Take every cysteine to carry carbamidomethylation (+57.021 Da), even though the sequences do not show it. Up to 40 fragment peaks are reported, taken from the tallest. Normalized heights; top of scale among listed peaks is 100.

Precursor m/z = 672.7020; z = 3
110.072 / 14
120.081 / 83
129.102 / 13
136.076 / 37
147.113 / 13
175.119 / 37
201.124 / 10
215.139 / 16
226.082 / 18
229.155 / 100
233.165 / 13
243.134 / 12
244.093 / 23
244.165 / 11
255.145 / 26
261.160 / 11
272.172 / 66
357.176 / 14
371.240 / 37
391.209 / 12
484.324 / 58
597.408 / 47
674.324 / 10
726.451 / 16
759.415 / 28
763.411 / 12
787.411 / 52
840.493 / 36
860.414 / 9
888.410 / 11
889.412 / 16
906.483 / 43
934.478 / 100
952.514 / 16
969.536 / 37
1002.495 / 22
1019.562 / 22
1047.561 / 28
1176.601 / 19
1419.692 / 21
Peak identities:
* 175.12 = y1
* 272.17 = y2
* 371.24 = y3
* 484.32 = y4
* 597.41 = y5
* 726.45 = y6
* 840.49 = y7
* 969.54 = y8
* 391.21 = b3
* 674.32 = b6
* 787.41 = b7
* 934.48 = b8
* 1047.56 = b9
* 1176.60 = b10
* 1419.69 = b12
* 255.15 = y2-17
* 952.51 = y8-17
* 759.42 = a7
* 906.48 = a8
* 1019.56 = a9
* 215.14 = internal IE-28
* 226.08 = internal EN-18
* 233.17 = internal LF-28
* 243.13 = internal IE
* 244.09 = internal EN
* 261.16 = internal LF
* 357.18 = internal IEN
* 120.08 = imm. F
* 136.08 = imm. Y
Peptide: AYRPEGLFIENELLVPR, 99%
Modifications: none; Elemental formula: C93H146N24O26; Calculated monoisotopic mass: 2015.0840 Da; Error: +0.1 ppm; Bonds covered: 12 of 16; Residues whose order the peaks leave open: A1-R3, P4-G6

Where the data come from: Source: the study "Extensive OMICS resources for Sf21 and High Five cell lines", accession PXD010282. The study's record names Spodoptera frugiperda and Trichoplusia ni. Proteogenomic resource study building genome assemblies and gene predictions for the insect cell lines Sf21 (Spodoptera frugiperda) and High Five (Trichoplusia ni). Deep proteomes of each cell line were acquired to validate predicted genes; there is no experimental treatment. Recorded for this sample: strain: Sf21; material: cells; extract: tryptic peptides, high pH reversed-phase prefractionated; method: MaxQuant Andromeda peak list, HCD FTMS. The digesting enzyme was trypsin. The software merged each recognised isotope cluster into one peak at charge 1.